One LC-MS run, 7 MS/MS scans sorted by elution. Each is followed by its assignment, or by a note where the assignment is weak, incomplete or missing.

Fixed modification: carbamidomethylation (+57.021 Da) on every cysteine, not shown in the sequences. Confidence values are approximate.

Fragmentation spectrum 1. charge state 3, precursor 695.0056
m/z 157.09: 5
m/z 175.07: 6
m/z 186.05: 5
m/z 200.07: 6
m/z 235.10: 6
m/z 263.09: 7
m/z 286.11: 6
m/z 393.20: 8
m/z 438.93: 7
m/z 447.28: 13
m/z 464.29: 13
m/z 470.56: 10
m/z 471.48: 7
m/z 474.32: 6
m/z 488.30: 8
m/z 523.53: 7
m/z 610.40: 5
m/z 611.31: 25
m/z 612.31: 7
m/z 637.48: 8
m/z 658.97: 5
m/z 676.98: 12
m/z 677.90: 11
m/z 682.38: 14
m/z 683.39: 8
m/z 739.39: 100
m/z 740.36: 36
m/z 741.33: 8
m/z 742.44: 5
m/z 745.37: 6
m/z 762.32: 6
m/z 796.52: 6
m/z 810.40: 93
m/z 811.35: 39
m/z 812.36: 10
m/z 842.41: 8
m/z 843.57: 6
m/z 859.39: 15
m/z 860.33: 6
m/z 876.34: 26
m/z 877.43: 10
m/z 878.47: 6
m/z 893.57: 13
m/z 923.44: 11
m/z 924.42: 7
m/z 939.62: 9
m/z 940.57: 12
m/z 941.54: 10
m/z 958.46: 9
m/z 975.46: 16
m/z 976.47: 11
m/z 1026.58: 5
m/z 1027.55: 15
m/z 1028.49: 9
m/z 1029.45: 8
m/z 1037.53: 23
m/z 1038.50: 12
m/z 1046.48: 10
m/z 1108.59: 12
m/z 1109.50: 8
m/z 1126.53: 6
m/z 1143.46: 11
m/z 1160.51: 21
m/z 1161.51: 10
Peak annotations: 175.07 (y1 +R), 393.20 (y3 +SM), 464.29 (y4 +A), 611.31 (y5 +F), 682.38 (y6 +A), 739.39 (y7 +G), 810.40 (y8 +A), 923.44 (y9 +I), 1037.53 (y10 +N), 1108.59 (y11 +A), 286.11 (b3 +VGE), 762.32 (b7), 876.34 (b8 +N), 975.46 (b9 +V), 488.30 (b9(2+)), 1046.48 (b10 +A), 1160.51 (b11 +N), 637.48 (b12(2+) +I), 447.28 (y4-17), 745.37 (b7-17), 859.39 (b8-17), 958.46 (b9-17), 612.31 (y5 M+1), 740.36 (y7 M+1), 811.35 (y8 M+1), 860.33 (b8-17 M+1), 877.43 (b8 M+1), 924.42 (y9 M+1), 976.47 (b9 M+1), 1038.50 (y10 M+1), 1109.50 (y11 M+1), 1161.51 (b11 M+1)
Assignment: VGEFNSQNVANIAGAFASMR, 99%
Observed mass: 2081.995 Da
Residues the ladder does not order: V1-E3, F4-Q7, S18-M19

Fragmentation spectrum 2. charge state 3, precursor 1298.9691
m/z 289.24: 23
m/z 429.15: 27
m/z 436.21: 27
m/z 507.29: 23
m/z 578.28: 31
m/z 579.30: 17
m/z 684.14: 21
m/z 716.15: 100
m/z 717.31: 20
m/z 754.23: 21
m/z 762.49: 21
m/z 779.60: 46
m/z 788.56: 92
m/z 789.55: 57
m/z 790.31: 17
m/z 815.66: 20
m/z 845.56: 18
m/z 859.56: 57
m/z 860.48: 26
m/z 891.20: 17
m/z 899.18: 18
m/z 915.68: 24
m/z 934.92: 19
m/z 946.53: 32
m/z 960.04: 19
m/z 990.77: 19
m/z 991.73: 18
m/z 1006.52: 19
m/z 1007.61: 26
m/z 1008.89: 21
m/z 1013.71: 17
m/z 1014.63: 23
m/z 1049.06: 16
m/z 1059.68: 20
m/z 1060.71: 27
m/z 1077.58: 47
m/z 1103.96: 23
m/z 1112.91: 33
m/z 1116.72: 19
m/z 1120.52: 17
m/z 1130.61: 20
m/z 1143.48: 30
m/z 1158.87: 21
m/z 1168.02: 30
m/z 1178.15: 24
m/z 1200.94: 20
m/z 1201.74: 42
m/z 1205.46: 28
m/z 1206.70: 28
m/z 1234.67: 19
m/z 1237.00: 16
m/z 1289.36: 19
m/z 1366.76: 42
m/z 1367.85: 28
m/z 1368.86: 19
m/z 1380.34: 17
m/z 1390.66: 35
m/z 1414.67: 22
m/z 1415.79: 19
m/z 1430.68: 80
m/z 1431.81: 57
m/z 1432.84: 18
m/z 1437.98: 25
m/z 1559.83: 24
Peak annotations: 289.24 (y3 +GGR), 436.21 (y4 +F), 507.29 (y5 +A), 578.28 (y6 +A), 788.56 (y8 +PI), 859.56 (y9 +A), 1006.52 (y10 +M[+15.9949]), 1077.58 (y11 +A), 1205.46 (y12 +Q), 1430.68 (y14 +PQ), 716.15 (y14(2+)), 1559.83 (y15 +E), 946.53 (b8), 1130.61 (b10 +LA), 1059.68 (b9 or y11-18), 789.55 (y8 M+1), 860.48 (y9 M+1), 1431.81 (y14 M+1)
Assignment: VDKETLEMLASLGMSDTSGISAVEPQQAM[+15.9949]APIAAFGGR, 90%
Observed mass: 3893.885 Da
Residues the ladder does not order: V1-M8, L9-A10, S11-V23, P25-Q26, P31-I32, G36-R38

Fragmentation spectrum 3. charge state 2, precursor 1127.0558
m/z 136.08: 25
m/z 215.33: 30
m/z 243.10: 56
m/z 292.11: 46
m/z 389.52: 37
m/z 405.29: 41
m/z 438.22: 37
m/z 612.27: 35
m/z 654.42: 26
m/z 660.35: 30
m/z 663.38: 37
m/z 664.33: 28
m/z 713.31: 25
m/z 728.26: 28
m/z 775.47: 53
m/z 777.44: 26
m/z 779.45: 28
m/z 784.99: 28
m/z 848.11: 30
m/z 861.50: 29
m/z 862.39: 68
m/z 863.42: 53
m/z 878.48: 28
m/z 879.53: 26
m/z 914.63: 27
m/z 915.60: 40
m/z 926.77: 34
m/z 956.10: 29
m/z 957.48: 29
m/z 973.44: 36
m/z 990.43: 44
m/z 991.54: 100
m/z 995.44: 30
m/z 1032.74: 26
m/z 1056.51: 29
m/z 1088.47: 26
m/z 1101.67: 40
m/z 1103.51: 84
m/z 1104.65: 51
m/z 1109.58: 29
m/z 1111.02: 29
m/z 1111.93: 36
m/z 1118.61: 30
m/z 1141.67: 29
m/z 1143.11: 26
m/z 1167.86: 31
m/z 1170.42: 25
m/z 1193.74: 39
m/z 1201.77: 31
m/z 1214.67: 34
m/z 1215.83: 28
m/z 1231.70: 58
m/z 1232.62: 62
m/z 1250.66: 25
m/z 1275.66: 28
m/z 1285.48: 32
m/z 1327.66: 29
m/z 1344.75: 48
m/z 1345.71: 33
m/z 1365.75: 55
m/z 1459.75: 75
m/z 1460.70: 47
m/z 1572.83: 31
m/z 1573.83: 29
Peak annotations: 660.35 (y5), 775.47 (y6 +D), 862.39 (y7 +S), 990.43 (y8 +Q), 1103.51 (y9 +L), 1231.70 (y10 +Q), 1344.75 (y11 +L), 1459.75 (y12 +D), 1572.83 (y13 +L), 243.10 (b2 +EL), 1327.66 (y11-17), 663.38 (b5-18), 777.44 (b6-17), 136.08 (immonium Y), 1104.65 (y9 M+1), 1345.71 (y11 M+1), 1460.70 (y12 M+1), 1573.83 (y13 M+1)
Assignment: ELYQFLDLQLQSDLNEER, 99%
Observed mass: 2252.097 Da
Residues the ladder does not order: E1-L2, Y3-F5, L14-R18

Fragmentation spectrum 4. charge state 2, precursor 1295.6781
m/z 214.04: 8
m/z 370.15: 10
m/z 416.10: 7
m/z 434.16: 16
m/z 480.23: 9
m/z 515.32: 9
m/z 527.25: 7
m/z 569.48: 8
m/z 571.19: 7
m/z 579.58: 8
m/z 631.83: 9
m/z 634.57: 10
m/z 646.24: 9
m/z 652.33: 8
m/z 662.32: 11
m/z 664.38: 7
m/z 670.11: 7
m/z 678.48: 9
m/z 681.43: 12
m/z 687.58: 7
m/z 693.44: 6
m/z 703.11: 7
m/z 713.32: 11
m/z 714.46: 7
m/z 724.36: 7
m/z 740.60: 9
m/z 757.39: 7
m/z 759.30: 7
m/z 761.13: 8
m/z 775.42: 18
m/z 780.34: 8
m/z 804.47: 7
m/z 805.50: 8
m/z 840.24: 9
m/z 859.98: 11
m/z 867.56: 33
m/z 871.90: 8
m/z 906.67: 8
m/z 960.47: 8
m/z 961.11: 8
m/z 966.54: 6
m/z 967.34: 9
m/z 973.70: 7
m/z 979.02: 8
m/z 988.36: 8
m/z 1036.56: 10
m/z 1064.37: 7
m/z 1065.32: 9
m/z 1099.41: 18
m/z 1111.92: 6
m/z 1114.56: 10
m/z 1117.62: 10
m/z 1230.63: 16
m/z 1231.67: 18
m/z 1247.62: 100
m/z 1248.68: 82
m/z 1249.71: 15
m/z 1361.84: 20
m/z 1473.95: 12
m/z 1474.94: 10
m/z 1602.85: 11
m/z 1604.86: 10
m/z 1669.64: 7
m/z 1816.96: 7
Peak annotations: 681.43 (y5), 867.56 (y7 +GE), 966.54 (y8 +V), 1247.62 (y11 +PLA), 1473.95 (y13 +LI), 1602.85 (y14 +E), 434.16 (b4), 662.32 (b6 +VE), 775.42 (b7 +L), 988.36 (b9 +NV), 1117.62 (b10 +E), 1230.63 (b11 +L), 664.38 (y5-17), 416.10 (b4-18), 515.32 (b5-18), 757.39 (b7-18), 1099.41 (b10-18), 960.47 (a9), 1248.68 (y11 M+1), 1474.94 (y13 M+1)
Assignment: TM[+15.9949]GQVELNVELIPLAVGETYELR, 90%
Observed mass: 2589.342 Da
Residues the ladder does not order: T1-Q4, V5-E6, N8-V9, P13-A15, G17-E18, T19-R23

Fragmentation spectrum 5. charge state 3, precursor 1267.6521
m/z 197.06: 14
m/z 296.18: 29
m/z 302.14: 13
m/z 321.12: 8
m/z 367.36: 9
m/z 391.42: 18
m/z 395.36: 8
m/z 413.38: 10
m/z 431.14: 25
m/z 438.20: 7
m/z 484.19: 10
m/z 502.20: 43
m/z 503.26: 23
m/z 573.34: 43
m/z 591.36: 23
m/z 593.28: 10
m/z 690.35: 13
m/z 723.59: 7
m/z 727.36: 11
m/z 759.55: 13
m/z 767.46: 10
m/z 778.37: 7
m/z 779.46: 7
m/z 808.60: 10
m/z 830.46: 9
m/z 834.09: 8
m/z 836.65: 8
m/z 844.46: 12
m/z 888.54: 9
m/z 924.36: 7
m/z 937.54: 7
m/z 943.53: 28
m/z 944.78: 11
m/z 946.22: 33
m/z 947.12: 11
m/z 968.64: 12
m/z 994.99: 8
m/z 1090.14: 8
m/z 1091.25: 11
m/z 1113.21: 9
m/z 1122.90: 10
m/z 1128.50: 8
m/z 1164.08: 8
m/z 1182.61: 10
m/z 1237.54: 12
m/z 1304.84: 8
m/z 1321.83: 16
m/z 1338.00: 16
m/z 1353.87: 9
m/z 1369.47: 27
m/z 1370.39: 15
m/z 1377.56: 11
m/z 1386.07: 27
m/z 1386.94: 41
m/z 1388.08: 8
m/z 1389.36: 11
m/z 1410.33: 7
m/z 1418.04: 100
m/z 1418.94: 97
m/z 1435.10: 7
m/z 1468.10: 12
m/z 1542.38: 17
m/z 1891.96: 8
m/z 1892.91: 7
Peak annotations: 759.55 (y6), 943.53 (y8 +AL), 1304.84 (y11 +LM[+15.9949]T), 1122.90 (y20(2+)), 1369.47 (y25(2+)), 1418.04 (y26(2+) +P), 302.14 (b3 +[+42.0106]-SGD), 431.14 (b4 +E), 502.20 (b5 +A), 573.34 (b6 +A), 937.54 (y16-18(2+)), 484.19 (b5-18), 994.99 (b21-18(2+)), 1182.61 (b24-18(2+))
Assignment: [+42.0106]-SGDEAAPVVVPPPVAEPAAIPEDMDLM[+15.9949]TALELTLRK, 75%; or [+42.0106]-SGDEAAPVVVPPPVAEPAAIPEDM[+15.9949]DLMTALELTLRK, 10%
The site of the modification is ambiguous.
Observed mass: 3799.934 Da

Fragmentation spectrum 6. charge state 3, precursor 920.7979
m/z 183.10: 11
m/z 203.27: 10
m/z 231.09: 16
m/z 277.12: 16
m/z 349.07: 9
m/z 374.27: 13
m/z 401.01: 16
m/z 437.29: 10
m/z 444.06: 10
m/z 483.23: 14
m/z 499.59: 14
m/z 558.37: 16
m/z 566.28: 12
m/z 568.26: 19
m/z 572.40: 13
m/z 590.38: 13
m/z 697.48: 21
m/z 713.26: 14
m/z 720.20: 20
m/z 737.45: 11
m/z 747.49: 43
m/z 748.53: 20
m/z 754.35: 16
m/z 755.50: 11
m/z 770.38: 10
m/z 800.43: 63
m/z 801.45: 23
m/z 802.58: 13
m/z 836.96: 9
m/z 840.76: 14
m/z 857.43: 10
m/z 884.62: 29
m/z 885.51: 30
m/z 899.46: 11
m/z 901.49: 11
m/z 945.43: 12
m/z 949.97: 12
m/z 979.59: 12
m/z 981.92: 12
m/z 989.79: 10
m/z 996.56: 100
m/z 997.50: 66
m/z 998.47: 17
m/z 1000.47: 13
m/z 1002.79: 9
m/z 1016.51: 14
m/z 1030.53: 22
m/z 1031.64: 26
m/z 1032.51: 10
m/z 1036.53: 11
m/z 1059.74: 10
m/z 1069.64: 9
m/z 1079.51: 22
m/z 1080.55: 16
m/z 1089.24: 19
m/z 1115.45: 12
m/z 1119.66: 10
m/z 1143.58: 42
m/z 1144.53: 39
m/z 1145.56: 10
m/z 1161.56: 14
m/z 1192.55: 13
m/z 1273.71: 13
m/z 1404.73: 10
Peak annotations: 590.38 (y5), 800.43 (y7 +PL), 401.01 (y7(2+)), 899.46 (y8 +V), 996.56 (y9 +P), 1143.58 (y10 +M[+15.9949]), 231.09 (b2 +MV), 945.43 (b9), 1016.51 (b10 +A), 1115.45 (b11 +V), 979.59 (y9-17), 203.27 (a2), 572.40 (y10(2+) or y5-18), 801.45 (y7 M+1), 997.50 (y9 M+1), 1144.53 (y10 M+1)
Assignment: MVMPGDNVTAVFELIM[+15.9949]PVPLETGQR, 90%
Observed mass: 2759.372 Da
Residues the ladder does not order: M1-V2, M3-T9, F12-I15, P19-L20, E21-R25

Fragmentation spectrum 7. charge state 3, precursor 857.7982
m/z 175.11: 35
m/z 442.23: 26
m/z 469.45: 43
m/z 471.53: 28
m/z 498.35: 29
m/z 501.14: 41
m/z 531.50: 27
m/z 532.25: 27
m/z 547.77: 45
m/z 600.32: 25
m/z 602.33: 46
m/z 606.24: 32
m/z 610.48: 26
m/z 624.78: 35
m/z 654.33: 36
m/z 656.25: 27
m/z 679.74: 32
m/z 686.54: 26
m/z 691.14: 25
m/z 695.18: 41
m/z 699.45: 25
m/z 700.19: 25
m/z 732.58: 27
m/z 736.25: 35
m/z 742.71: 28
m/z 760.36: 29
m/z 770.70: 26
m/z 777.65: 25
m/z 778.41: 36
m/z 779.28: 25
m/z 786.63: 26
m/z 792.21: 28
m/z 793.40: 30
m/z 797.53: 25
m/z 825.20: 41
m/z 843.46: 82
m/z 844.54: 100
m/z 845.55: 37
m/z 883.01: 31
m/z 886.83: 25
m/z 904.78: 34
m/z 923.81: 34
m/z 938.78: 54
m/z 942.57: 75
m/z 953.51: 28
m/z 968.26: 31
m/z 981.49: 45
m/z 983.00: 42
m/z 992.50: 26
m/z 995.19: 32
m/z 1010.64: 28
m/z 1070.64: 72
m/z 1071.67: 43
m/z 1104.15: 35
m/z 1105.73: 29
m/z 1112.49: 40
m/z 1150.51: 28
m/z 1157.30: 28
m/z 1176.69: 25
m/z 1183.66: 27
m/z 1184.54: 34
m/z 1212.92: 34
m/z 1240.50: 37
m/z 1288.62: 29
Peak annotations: 175.11 (y1 +R), 602.33 (y6), 843.46 (y9 +GLA), 942.57 (y10 +V), 1070.64 (y12 +GA), 1183.66 (y13 +L), 786.63 (y17(2+)), 699.45 (b7), 1184.54 (b12), 695.18 (b14(2+) +FG), 656.25 (y7-17), 777.65 (y17-18(2+)), 1071.67 (y12 M+1)
Assignment: VANVEEGSTIAIFGLGAVGLAVAEGAR, 90%
Observed mass: 2570.373 Da
Residues the ladder does not order: V1-G7, S8-I10, A11-I12, F13-G14, G16-A17, G19-A21, V22-A26

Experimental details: The sample analysed here came from Arabidopsis thaliana. Experimental condition: treatment: CLE45 peptide; material: roots; dose: 20 nM; time: 3 h treatment; extract: anti-GFP immunoprecipitate, gel lane 15-250 kDa. Digestion of the proteins employed trypsin. The mass spectrometer used for acquisition was Orbitrap Fusion. Low-resolution MS/MS; allow 0.5 m/z on fragment masses.